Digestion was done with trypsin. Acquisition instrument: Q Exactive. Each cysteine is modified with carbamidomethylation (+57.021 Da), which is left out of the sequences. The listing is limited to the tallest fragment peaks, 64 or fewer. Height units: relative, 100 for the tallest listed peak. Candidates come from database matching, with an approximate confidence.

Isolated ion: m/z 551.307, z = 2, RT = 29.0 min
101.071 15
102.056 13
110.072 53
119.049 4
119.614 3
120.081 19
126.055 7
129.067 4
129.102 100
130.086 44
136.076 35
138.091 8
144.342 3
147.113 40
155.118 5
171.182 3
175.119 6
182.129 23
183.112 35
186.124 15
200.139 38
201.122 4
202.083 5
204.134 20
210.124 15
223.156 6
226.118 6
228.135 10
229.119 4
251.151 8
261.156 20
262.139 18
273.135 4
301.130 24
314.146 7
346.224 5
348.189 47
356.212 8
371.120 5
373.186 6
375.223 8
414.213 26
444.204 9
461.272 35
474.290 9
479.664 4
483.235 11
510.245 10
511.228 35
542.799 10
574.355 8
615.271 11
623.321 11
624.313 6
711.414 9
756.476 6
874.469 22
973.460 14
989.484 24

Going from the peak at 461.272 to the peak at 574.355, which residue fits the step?
The residue matching the gap of 113.083 is leucine or isoleucine (L/I), residue mass 113.084.

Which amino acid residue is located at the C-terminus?
Residue: lysine (K).

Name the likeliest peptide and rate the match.
QVYHIISGGK, 99%

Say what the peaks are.
147.113 [y1], 204.134 [y2], 261.156 [y3], 348.189 [y4], 461.272 [y5], 574.355 [y6], 711.414 [y7], 356.212 [y7^2], 228.135 [b2], 129.102 [y1-H2O], 130.086 [y1-NH3], 186.124 [y2-H2O], 210.124 [b2-H2O], 373.186 [b3-H2O], 510.245 [b4-H2O], 511.228 [b4-NH3], 624.313 [b5-NH3], 101.071 [a1], 200.139 [a2], 542.799 [precursor-NH3^2], 183.112 [int. IS-H2O], 201.122 [int. IS], 202.083 [int. SGG], 223.156 [int. HI-CO], 251.151 [int. HI], 273.135 [int. YH-CO], 301.130 [int. YH], 414.213 [int. YHI], 110.072 [H immonium], 136.076 [Y immonium]

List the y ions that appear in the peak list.
y1, y2, y3, y4, y5, y6 and y7.

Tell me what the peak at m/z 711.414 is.
m/z 711.414 = y7; the last 7 residues (HIISGGK), charge 1+.

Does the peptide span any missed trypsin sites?
There are none.

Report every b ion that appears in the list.
b2.